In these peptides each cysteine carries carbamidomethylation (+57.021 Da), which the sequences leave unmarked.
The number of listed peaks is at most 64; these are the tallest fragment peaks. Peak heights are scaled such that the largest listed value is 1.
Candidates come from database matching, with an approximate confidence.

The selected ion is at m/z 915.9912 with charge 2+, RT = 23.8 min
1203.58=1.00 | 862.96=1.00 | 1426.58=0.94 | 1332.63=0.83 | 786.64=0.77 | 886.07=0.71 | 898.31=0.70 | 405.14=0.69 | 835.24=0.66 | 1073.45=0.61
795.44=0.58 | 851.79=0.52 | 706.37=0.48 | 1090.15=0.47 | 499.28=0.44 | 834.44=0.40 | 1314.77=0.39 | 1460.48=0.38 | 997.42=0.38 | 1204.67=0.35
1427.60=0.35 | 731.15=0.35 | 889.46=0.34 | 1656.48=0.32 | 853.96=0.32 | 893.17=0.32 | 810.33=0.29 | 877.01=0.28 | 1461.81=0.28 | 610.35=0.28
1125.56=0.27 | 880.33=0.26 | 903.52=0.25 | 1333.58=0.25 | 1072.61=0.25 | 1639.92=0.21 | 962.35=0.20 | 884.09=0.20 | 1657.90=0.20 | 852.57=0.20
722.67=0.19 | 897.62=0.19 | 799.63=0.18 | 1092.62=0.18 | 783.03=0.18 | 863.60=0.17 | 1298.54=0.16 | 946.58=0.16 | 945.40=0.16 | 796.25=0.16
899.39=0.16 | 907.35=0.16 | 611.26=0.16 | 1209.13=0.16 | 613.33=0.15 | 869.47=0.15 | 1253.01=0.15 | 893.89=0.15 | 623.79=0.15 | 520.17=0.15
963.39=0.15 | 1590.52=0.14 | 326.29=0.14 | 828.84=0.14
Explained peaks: {"405.14": "y3", "499.28": "b4", "520.17": "y4", "610.35": "b5-H2O", "706.37": "y5", "731.15": "y11 2+", "795.44": "y12 2+", "828.84": "b13 2+", "834.44": "y6", "851.79": "y13 2+", "869.47": "b7", "945.40": "y7-NH3", "962.35": "y7", "963.39": "y7 isotope", "997.42": "b8", "1090.15": "y8", "1125.56": "b9", "1203.58": "y9", "1204.67": "y9 isotope", "1332.63": "y10", "1333.58": "y10 isotope", "1426.58": "b11", "1427.60": "b11 isotope", "1460.48": "y11"}
Suggested sequence: KIEKEIQQKWDTER, confident
Monoisotopic mass: 1829.9636 Da
Mass error: +2.3 ppm
Explained intensity: 46%
Bond coverage: 12 of 13
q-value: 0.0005
Measured neutral mass: 1829.968 Da

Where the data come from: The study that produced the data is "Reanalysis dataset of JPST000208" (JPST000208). Organism of origin: Homo sapiens. The sample: material: cultured cells; health: colorectal cancer; mixed cell lines: SW480 (non-metastatic) and SW620 (metastatic). The proteins had been digested by trypsin. MS instrument: LTQ Orbitrap Velos. Fragments were measured at unit resolution, so match them within 0.5 m/z.